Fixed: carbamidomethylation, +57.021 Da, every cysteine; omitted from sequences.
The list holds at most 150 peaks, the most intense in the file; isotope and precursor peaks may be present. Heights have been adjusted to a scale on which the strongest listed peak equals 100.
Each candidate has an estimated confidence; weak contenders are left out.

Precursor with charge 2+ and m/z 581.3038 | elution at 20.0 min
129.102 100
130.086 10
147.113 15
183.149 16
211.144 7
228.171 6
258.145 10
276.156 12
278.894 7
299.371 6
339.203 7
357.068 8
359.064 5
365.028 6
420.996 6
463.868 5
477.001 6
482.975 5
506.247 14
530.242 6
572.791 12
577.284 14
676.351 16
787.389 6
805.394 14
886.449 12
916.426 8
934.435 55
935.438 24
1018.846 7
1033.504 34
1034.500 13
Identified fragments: y1 (147.113); y2 (276.156); y4 (506.247); y5 (577.284); y6 (676.351); y7 (805.394); y8 (934.435); y9 (1033.504); b2 (228.171); b8 (886.449); y1-H2O (129.102); y1-NH3 (130.086); y2-H2O (258.145); y7-H2O (787.389); y8-H2O (916.426); b2-NH3 (211.144); b3-H2O (339.203); p-NH3 2+ (572.791); y8 13C (935.438); y9 13C (1034.500)
What it could be:
- KVEEVATEEK | high
Modified residues: none
Calculated monoisotopic mass: 1160.5925 Da
Mass error: +0.5 ppm
Intensity explained: 82%
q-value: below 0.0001
Taxon: Entamoeba histolytica
Observed mass: 1160.593 Da

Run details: The sample is from Entamoeba histolytica HM-1:IMSS. The sample: strain: HM-1:IMSS; material: trophozoites; genotype: HA-EhRacM overexpression; treatment: DSP crosslinking; medium: BIS medium; extract: anti-HA co-immunoprecipitation eluate. The proteins had been digested by trypsin. Instrument of acquisition: Orbitrap Fusion Lumos.